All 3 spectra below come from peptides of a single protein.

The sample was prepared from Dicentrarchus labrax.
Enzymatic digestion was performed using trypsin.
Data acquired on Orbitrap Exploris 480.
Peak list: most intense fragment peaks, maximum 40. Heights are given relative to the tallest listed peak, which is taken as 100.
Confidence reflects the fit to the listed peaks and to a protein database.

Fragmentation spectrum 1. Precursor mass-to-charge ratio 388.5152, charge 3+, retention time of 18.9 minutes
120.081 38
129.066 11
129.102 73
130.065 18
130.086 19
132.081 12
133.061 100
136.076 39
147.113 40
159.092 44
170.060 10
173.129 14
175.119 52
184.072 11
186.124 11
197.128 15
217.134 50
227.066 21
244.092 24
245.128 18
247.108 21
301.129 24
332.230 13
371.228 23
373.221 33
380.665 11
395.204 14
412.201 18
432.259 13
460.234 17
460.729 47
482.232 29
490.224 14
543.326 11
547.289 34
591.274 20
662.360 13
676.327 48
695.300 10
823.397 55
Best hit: DQPFEN(deam)REK
ID confidence: 99%
Marked peaks: imm F = 120.081, y1-H2O+ = 129.102, y1-NH3+ = 130.086, y1+ = 147.113, b2-NH3+ = 227.066, b2+ = 244.092, y6++ = 412.201, y3+ = 432.259, y7++ = 460.729, y4+ = 547.289, y5+ = 676.327, y6+ = 823.397

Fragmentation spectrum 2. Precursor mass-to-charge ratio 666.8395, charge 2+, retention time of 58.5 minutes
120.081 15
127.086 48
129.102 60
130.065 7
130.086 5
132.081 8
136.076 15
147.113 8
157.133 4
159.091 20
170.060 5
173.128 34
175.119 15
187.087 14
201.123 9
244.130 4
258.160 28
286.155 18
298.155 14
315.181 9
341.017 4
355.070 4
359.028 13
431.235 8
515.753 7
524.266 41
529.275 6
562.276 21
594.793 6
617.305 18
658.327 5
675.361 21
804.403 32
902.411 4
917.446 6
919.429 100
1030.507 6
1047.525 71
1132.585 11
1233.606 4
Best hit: VWKDEIMNAAR
ID confidence: 99%
Marked peaks: imm W = 159.091, y1+ = 175.119, int KD = 244.130, a2+ = 258.160, b2+ = 286.155, int WK = 315.181, y4+ = 431.235, y9-NH3++ = 515.753, y9++ = 524.266, b4+ = 529.275, y5+ = 562.276, y10++ = 617.305, y6+ = 675.361, y7+ = 804.403, y8-NH3+ = 902.411, y8+ = 919.429, y9-NH3+ = 1030.507, y9+ = 1047.525, y10+ = 1233.606

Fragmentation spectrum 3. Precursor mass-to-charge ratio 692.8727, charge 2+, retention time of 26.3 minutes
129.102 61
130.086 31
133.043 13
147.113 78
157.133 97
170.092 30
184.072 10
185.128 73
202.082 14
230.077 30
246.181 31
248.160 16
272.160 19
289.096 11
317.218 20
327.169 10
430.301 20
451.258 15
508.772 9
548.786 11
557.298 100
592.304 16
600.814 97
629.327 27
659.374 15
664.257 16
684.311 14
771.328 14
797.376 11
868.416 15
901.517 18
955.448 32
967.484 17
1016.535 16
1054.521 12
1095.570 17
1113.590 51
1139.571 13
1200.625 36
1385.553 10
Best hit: AISPDNKNDIAVK
ID confidence: 99%
Marked peaks: y1-H2O+ = 129.102, y1-NH3+ = 130.086, y1+ = 147.113, a2+ = 157.133, b2+ = 185.128, int DN-CO = 202.082, int DN = 230.077, y2+ = 246.181, b3+ = 272.160, y3+ = 317.218, y4+ = 430.301, y8++ = 451.258, y9++ = 508.772, y10-NH3++ = 548.786, y10++ = 557.298, y11-NH3++ = 592.304, y11++ = 600.814, y6+ = 659.374, y8+ = 901.517, b9+ = 955.448, y9+ = 1016.535, y10-H2O+ = 1095.570, y10+ = 1113.590, b11+ = 1139.571, y11+ = 1200.625

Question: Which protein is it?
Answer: EGF-like domain-containing protein (LOC127374539, A0A8C4H5Z3).

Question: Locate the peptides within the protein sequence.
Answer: DQPFENREK (43-51), AISPDNKNDIAVK (303-315), VWKDEIMNAAR (368-378).

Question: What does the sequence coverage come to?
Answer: Out of 540 residues, 33; that is 6%.